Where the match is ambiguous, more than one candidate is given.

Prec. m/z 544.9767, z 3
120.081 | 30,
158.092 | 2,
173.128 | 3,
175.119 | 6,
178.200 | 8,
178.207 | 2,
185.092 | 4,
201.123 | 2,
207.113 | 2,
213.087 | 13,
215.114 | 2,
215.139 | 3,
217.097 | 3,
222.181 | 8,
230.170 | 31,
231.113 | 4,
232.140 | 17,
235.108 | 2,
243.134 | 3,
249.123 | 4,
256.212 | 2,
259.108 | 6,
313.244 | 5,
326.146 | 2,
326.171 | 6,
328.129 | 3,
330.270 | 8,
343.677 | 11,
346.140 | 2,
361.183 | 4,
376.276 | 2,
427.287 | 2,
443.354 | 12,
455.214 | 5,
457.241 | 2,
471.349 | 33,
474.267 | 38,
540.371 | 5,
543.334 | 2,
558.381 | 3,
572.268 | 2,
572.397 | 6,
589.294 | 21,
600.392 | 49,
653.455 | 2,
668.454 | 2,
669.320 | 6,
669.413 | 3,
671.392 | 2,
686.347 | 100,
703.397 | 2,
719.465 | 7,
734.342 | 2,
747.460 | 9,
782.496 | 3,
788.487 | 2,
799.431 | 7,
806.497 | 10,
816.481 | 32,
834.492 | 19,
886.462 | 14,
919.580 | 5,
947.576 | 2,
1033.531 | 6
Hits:
1. K(+229.16)IEFSLPDLEGR: 80%
2. (+229.16)-KIEFSLPDLEGR: 20%
Species: Mus musculus
Fragment ions (first sequence): immonium F = 120.081; y1-17 = 158.092; internal-SL-28 = 173.128; y1 = 175.119; internal-PD-28 = 185.092; internal-SL = 201.123; internal-FS-28 = 207.113; internal-PD = 213.087; y2-17 = 215.114; internal-IE-28 = 215.139; internal-FS-18 = 217.097; cleaved tag = 230.170; y2 = 232.140; internal-FS = 235.108; internal-IE = 243.134; internal-LPD = 326.171; a1 = 330.270; y6^2+ = 343.677; y3 = 361.183; a2 = 443.354; internal-PDLE = 455.214; y4-17 = 457.241; b2 = 471.349; y4 = 474.267; y5-17 = 572.268; a3 = 572.397; y5 = 589.294; b3 = 600.392; y6-17 = 669.320; y6 = 686.347; a4 = 719.465; b4 = 747.460; y7 = 799.431; a5 = 806.497; b5-18 = 816.481; b5 = 834.492; y8 = 886.462; a6 = 919.580; b6 = 947.576; y9 = 1033.531

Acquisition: Origin (species): Mus musculus. Conditions of this sample: run type: fraction series; material: liver; genotype: Hlcs floxed; time: 24 h fasted; tmt mix: eGFP-injected control and iCre-injected Hlcs liver knockout; fraction: 3. Protease: trypsin. MS2 spectra: HCD, acquired on Orbitrap Fusion Lumos.